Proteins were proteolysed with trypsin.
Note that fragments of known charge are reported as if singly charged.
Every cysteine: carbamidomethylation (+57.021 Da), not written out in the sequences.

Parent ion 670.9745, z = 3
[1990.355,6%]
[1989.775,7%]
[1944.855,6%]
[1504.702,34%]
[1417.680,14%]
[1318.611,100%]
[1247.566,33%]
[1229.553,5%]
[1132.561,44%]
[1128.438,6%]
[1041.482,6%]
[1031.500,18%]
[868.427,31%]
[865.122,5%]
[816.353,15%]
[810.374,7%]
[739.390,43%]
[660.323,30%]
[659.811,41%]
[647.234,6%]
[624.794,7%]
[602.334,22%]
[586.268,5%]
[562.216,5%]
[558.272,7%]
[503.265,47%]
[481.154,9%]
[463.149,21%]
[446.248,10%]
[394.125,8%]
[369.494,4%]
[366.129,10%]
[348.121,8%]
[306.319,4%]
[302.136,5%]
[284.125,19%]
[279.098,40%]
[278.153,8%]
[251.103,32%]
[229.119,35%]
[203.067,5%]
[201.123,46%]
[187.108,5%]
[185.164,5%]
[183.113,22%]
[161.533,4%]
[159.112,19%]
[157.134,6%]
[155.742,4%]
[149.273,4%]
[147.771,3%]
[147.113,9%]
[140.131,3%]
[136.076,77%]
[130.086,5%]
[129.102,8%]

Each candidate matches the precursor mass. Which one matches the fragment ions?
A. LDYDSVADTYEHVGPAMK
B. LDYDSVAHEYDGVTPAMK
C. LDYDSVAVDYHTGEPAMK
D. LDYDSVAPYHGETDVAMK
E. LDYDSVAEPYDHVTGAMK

The answer is A.

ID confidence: very strong
Labelled peaks:
129.102: y1-H2O+
130.086: y1-NH3+
136.076: immonium Y
147.113: y1+
159.112: int. SV-CO
187.108: int. SV
201.123: a2+
203.067: int. DS
229.119: b2+
251.103: int. DY-CO
278.153: y2+
279.098: int. DY
284.125: int. DSV-H2O
302.136: int. DSV
348.121: int. YDS-H2O
366.129: int. YDS
394.125: int. DYD
446.248: y4+
481.154: int. DYDS
503.265: y5+
602.334: y6+
659.811: y12++
739.390: y7+
810.374: y15++
868.427: y8+
1031.500: y9+
1229.553: y11-H2O+
1247.566: y11+
1318.611: y12+
1417.680: y13+
1504.702: y14+